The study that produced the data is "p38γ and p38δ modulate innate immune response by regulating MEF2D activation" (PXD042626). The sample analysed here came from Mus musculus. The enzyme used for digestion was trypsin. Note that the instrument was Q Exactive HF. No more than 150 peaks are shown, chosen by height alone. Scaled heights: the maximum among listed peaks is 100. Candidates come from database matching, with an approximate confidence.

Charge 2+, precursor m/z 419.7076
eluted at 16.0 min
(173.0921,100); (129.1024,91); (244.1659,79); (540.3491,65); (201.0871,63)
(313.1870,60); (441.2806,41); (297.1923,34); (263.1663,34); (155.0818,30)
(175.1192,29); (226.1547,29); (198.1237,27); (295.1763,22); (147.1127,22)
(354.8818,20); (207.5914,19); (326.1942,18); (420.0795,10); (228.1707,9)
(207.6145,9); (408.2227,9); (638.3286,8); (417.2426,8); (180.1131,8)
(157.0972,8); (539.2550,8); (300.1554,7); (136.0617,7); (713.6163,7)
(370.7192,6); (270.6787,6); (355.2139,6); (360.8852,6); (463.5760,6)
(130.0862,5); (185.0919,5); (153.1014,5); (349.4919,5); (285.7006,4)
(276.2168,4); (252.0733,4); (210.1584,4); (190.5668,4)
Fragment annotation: [(129.1024, "y1-H2O+"), (130.0862, "y1-NH3+"), (147.1127, "y1+"), (173.0921, "a2+"), (201.0871, "b2+"), (226.1547, "y2-H2O+"), (228.1707, "int. VK"), (244.1659, "y2+"), (270.6787, "y5-H3PO4++"), (300.1554, "b3+"), (313.1870, "y3-H3PO4+"), (370.7192, "prec-H3PO4++"), (441.2806, "y4-H3PO4+"), (539.2550, "y4+"), (540.3491, "y5-H3PO4+"), (638.3286, "y5+")]
Call: AEVKS(ph)PK
Conf.: secure, 99%
PTMs: phosphorylation on S5
Molecular formula: C33H60N9O14P
Share of listed intensity explained: 63%
Backbone bonds with an ion: 4 of 6
Protein: AHNAK nucleoprotein (Ahnak, E9Q616)
Protein's organism: Mus musculus
Stretches of unproven order: A1-E2, K4-S5